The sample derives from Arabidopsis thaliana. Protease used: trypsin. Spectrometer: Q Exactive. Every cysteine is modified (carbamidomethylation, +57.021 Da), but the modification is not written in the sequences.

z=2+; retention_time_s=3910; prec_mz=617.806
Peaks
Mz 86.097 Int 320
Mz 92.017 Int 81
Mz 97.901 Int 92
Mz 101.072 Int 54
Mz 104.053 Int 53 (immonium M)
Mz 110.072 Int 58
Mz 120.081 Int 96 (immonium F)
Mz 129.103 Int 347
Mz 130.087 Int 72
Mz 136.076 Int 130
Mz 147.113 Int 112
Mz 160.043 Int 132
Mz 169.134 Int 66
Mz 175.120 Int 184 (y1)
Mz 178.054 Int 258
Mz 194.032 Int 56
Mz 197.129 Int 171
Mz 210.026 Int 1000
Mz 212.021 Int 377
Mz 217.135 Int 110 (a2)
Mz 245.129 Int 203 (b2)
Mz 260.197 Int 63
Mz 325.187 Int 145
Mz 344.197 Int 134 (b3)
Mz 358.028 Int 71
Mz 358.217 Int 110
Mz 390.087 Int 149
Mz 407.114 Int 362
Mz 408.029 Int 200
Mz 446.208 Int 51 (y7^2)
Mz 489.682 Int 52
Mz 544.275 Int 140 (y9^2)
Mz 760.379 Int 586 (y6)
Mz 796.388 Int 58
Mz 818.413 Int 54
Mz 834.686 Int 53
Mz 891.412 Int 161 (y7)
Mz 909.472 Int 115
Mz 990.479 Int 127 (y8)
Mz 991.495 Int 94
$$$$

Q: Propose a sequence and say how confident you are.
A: FPVMPAECKR (0.99)

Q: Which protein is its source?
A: Xyloglucan endotransglucosylase/hydrolase protein 4 (XTH4, Q39099), residues 283 to 292 (other genes whose proteins hold it: 1).